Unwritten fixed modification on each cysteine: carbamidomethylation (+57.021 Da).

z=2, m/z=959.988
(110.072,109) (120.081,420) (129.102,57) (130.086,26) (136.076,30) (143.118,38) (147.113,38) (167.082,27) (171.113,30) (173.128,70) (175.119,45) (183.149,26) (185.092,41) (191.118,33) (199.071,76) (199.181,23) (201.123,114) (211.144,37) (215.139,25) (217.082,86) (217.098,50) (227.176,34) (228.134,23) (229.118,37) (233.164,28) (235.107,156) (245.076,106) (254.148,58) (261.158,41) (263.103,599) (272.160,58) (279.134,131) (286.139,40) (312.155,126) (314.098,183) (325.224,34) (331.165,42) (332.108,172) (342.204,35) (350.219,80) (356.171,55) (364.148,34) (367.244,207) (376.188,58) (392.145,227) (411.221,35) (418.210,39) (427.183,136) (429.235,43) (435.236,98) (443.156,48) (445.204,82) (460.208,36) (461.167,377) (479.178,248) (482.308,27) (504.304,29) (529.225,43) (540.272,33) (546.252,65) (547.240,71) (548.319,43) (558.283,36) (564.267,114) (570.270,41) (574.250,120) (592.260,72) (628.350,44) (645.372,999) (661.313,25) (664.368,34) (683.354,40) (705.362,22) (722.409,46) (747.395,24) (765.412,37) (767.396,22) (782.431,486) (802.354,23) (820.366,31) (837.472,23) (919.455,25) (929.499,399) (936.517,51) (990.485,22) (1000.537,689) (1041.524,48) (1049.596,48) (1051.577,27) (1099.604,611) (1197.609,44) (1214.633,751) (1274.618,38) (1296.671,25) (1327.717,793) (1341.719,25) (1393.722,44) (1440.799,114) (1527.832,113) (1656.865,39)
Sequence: FDESILDVAFHPLRPY, 99%
Mods: none
Formula: C91H131N21O25
Calculated mass: 1917.9625 Da
Share of listed intensity explained: 82%
Termini: one end was not made by the enzyme
Order not fixed by the main ion series: F1-D2, P15-Y16
Peak assignments:
| m/z | ion |
|---|---|
| 279.134 | y2 |
| 435.236 | y3 |
| 548.319 | y4 |
| 645.372 | y5 |
| 782.431 | y6 |
| 929.499 | y7 |
| 1000.537 | y8 |
| 1099.604 | y9 |
| 1214.633 | y10 |
| 1327.717 | y11 |
| 664.368 | y11(2+) |
| 1440.799 | y12 |
| 1527.832 | y13 |
| 1656.865 | y14 |
| 263.103 | b2 |
| 392.145 | b3 |
| 479.178 | b4 |
| 592.260 | b5 |
| 820.366 | b7 |
| 990.485 | b9 |
| 418.210 | y3-17 |
| 628.350 | y5-17 |
| 1197.609 | y10-17 |
| 461.167 | b4-18 |
| 574.250 | b5-18 |
| 235.107 | a2 |
| 364.148 | a3 |
| 564.267 | a5 |
| 143.118 | int. VA-28 |
| 171.113 | int. VA |
| 173.128 | int. SI-28 |
| 183.149 | int. PL-28 |
| 199.071 | int. ES-18 |
| 199.181 | int. IL-28 |
| 201.123 | int. SI |
| 211.144 | int. PL |
| 217.082 | int. ES |
| 227.176 | int. IL |
| 229.118 | int. LD |
| 245.076 | int. DE |
| 286.139 | int. DVA |
| 314.098 | int. DES-18 |
| 332.108 | int. DES |
| 342.204 | int. ILD |
| 356.171 | int. AFH |
| 367.244 | int. PLR |
| 429.235 | int. SILD |
| 504.304 | int. HPLR |
| 110.072 | immonium H |
| 120.081 | immonium F |
| 136.076 | immonium Y |

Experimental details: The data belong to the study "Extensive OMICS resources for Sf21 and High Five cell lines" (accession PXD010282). Species in the dataset: Spodoptera frugiperda and Trichoplusia ni. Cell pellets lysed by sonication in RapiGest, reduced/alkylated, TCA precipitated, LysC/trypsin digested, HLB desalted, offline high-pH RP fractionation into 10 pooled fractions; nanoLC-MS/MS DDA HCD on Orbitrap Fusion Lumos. Recorded for this sample: strain: Sf21; material: cells; extract: tryptic peptides, high pH reversed-phase prefractionated; method: MaxQuant Andromeda peak list, HCD FTMS. Proteins were digested with trypsin. Multiply charged fragments may be listed at their singly charged m/z, since the data were charge-deconvoluted.